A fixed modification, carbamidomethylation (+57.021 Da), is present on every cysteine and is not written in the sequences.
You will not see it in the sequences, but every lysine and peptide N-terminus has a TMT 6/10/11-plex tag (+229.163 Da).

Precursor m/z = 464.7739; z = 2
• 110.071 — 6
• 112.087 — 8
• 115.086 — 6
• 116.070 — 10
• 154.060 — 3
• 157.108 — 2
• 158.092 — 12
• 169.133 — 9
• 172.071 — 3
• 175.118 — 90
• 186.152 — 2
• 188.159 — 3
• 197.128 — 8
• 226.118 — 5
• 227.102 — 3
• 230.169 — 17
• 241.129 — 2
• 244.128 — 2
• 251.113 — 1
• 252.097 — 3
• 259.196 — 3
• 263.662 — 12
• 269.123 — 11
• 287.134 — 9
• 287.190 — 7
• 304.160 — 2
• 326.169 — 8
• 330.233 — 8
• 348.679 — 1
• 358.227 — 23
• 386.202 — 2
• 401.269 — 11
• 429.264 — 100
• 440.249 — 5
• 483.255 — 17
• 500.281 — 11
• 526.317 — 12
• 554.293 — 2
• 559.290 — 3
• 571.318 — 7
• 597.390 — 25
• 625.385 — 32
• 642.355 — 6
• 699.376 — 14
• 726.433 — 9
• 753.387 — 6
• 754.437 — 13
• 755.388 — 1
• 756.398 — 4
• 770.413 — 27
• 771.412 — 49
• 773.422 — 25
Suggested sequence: GAAPVER
Reliability: 99%
Formula: C37[13C]4H70N11[15N]O12
Precursor error: -0.9 ppm
Explained intensity: 66%
Bonds covered: 6 of 6
Precursor neutral mass: 927.533 Da
Fragment assignments: 112.087: imm(R-NH3) | 157.108: y1-H2O | 158.092: y1-NH3 | 169.133: int(PV-CO) | 175.118: y1 | 197.128: int(PV) | 230.169: cleaved tag | 259.196: a1 | 287.134: y2-NH3 | 287.190: b1 | 304.160: y2 | 326.169: int(PVE) | 330.233: a2 | 358.227: b2 | 386.202: y3-NH3 | 401.269: a3 | 429.264: b3 | 483.255: y4-NH3 | 500.281: y4 | 526.317: b4 | 554.293: y5-NH3 | 571.318: y5 | 597.390: a5 | 625.385: b5 | 642.355: y6

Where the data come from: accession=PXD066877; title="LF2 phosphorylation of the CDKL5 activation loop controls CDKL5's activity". This sample is of Chlamydomonas reinhardtii origin. The sample: method: TMT 6-plex, Q Exactive Plus. Enzyme: trypsin. Fragmentation method: HCD.